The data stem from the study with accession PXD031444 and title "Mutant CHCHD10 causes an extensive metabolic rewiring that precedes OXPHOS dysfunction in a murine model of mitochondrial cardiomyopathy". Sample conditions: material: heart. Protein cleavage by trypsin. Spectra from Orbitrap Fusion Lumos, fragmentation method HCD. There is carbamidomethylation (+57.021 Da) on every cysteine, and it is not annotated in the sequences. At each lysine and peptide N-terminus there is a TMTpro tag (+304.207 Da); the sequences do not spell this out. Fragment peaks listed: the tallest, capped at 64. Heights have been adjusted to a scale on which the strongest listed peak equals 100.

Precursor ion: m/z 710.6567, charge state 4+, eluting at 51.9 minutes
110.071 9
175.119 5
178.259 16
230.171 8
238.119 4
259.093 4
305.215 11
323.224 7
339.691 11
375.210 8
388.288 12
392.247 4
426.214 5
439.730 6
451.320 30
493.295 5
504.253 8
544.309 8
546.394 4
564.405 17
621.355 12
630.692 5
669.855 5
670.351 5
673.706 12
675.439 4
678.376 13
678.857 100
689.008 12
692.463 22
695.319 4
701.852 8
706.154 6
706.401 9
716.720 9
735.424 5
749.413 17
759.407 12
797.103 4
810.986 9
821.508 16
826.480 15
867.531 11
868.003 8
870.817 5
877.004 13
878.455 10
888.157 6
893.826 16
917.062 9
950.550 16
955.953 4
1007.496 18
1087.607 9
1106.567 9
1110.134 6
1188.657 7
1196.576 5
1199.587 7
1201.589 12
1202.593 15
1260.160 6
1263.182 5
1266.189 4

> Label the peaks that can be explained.
y1 at 451.320 | y2 at 564.405 | y3 at 692.463 | y4 at 821.508 | y5 at 950.550 | y6 at 1087.607 | y6²⁺ at 544.309 | y7 at 1188.657 | y8²⁺ at 810.986 | y9²⁺ at 867.531 | y10²⁺ at 917.062 | y14²⁺ at 1110.134 | b1 at 392.247 | b2 at 493.295 | b3 at 621.355 | b4 at 678.376 | b5 at 749.413 | b6 at 878.455 | b7 at 1007.496 | b8 at 1106.567 | b10²⁺ at 826.480 | b11²⁺ at 877.004 | b12³⁺ at 630.692 | b13³⁺ at 673.706 | b14³⁺ at 716.720 | b15³⁺ at 759.407 | b16³⁺ at 797.103 | y2-H2O at 546.394 | y3-NH3 at 675.439 | b11-H2O²⁺ at 868.003 | p-H2O⁴⁺ at 706.154 | p-NH3⁴⁺ at 706.401 | internal EE at 259.093 | imm. H at 110.071 | tag ion at 305.215

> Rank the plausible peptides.
STQGAEEVLKTHEEQLK
Certainty: firm, 99%

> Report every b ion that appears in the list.
b1, b2, b3, b4, b5, b6, b7, b8, b10, b11, b12, b13, b14, b15 and b16.

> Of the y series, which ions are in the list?
y1, y2, y3, y4, y5, y6, y7, y8, y9, y10 and y14.

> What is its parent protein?
Plectin (Plec, Q9QXS1), residues 1242 to 1258.